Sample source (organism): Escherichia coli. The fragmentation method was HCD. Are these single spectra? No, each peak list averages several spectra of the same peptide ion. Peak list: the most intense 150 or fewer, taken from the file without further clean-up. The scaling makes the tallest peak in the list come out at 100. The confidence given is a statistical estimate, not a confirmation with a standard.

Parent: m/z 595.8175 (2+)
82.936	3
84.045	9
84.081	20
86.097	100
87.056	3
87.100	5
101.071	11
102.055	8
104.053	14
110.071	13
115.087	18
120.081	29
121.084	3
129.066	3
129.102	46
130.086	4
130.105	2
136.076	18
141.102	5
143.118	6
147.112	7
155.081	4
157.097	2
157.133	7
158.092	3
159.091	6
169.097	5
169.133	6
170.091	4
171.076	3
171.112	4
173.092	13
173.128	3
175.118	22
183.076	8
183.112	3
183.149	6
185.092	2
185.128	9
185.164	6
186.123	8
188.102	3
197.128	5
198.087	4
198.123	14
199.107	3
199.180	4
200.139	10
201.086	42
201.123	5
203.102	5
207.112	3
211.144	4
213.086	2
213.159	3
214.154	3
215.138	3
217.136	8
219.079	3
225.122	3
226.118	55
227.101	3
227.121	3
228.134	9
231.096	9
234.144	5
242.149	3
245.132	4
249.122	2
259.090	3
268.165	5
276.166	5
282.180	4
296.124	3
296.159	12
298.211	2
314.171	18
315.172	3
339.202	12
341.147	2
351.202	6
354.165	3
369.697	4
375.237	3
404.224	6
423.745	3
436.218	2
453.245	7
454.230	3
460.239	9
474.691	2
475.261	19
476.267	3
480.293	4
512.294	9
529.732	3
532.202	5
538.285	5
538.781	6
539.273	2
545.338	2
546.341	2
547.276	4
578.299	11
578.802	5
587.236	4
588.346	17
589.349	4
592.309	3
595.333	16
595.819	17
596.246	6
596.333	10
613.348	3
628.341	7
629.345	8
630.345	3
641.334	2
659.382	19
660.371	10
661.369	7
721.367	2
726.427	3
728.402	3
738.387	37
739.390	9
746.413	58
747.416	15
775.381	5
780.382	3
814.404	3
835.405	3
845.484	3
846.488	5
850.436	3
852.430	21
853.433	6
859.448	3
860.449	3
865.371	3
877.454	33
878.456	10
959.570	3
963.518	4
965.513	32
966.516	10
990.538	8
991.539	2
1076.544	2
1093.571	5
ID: PQLNPEHTVR (prob. 99%)
Mods: none | Monoisotopic mass: 1189.6204 Da | Matched intensity: 34% | Bond coverage: 8 of 9
Peaks accounted for:
84.045 → immonium E-H2O
86.097 → immonium L/I
87.056 → immonium N
87.100 → immonium L/I 13C
101.071 → immonium Q
102.055 → immonium E
110.071 → immonium H
158.092 → y(1)-NH3
175.118 → y(1)
198.123 → a(2)
226.118 → b(2)
227.121 → b(2) 13C
339.202 → b(3)
341.147 → internal-NPE
369.697 → y(6)++
375.237 → y(3)
436.218 → b(4)-NH3
453.245 → b(4)
454.230 → internal-LNPE
512.294 → y(4)
538.285 → y(9)-H2O++
538.781 → y(9)-NH3++
595.819 → precursor++
641.334 → y(5)
721.367 → y(6)-NH3
738.387 → y(6)
739.390 → y(6) 13C
835.405 → y(7)-NH3
852.430 → y(7)
853.433 → y(7) 13C
965.513 → y(8)
966.516 → y(8) 13C
1076.544 → y(9)-NH3
1093.571 → y(9)